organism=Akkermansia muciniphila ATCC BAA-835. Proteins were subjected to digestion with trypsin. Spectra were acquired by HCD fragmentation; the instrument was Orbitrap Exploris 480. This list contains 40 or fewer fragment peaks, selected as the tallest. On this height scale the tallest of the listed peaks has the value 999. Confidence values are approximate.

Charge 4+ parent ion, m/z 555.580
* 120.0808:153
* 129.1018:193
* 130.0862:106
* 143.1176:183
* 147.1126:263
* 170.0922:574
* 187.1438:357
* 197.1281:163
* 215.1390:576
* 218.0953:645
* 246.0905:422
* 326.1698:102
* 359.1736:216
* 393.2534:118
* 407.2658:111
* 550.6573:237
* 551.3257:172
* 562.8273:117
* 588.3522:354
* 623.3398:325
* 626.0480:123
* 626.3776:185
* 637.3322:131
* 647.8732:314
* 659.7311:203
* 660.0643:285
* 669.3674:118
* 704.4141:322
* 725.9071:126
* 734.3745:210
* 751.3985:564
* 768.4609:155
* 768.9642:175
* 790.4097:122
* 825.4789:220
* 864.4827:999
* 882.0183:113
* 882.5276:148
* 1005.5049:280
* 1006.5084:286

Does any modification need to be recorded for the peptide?
No modification to report.

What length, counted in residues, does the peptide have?
It contains 20 residues.

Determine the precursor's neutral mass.
2218.291 Da, where the mass equals 4 times (m/z − 1.00728).

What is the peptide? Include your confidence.
ELTIINKLGIHARPAAQFVK
Reliability: 99%
Close rivals: none

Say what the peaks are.
m/z 147.1126: y(1) +K
m/z 393.2534: y(3) +FV
m/z 197.1281: y(3)²⁺
m/z 647.8732: y(12)²⁺
m/z 704.4141: y(13)²⁺ +L
m/z 768.4609: y(14)²⁺ +K
m/z 825.4789: y(15)²⁺ +N
m/z 550.6573: y(15)³⁺
m/z 882.0183: y(16)²⁺ +I
m/z 588.3522: y(16)³⁺
m/z 626.0480: y(17)³⁺ +I
m/z 659.7311: y(18)³⁺ +T
m/z 129.1018: y(1)-H2O
m/z 130.0862: y(1)-NH3
m/z 326.1698: b(3)-H2O
m/z 215.1390: a(2)
m/z 551.3257: prec-NH3⁴⁺
m/z 120.0808: F immonium
m/z 626.3776: y(17)³⁺ iso1
m/z 660.0643: y(18)³⁺ iso1
m/z 768.9642: y(14)²⁺ iso1
m/z 882.5276: y(16)²⁺ iso1